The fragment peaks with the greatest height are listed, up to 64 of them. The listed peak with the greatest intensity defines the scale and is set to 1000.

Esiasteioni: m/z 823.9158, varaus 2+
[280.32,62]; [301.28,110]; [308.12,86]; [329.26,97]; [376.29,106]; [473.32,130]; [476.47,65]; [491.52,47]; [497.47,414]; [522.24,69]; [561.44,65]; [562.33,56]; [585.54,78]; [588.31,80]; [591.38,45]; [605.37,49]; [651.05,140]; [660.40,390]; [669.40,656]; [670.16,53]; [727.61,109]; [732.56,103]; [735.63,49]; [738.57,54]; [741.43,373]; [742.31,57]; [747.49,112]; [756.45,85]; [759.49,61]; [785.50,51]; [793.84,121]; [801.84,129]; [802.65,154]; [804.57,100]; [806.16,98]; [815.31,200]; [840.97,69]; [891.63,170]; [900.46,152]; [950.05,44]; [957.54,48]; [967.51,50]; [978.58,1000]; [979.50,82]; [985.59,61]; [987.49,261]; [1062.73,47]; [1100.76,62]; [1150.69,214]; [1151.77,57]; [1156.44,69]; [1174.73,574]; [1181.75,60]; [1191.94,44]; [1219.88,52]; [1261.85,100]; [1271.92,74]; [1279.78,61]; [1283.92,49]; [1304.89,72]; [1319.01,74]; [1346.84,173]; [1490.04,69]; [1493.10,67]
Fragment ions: {"b8+": 978.58, "y6+": 669.40, "b10+": 1174.73, "b3+": 497.47, "b4+": 660.40, "y10+": 987.49, "y11+": 1150.69, "precursor-H2O++": 815.31, "y13+": 1346.84, "b7+": 891.63, "y9+": 900.46, "y4+": 473.32, "b5+": 747.49, "b1+": 301.28, "b6+": 804.57, "b11+": 1261.85, "y2+": 329.26, "y7+": 756.45, "b8+ 13C": 979.50, "y11+ 13C": 1151.77, "y7-H2O+": 738.57}
Interpretation: [TMT6plex]-APVYSGSSPVSGYF
Probability correct: 0.99
PTMs: a TMT 6/10/11-plex tag on the N-terminus | Formula: C74[13C]4H112N15[15N]O23 | Explained intensity: 60% | Cleavages seen: 10 of 13 | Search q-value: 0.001 | Order not shown by the fragments: P2-V3, P9-V10, Y13-F14

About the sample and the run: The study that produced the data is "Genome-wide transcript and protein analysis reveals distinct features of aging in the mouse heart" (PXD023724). The biological source of the sample is Mus musculus. The proteins had been digested by trypsin. Acquired on Orbitrap Fusion with CID. Fragment m/z values are accurate only to about 0.5.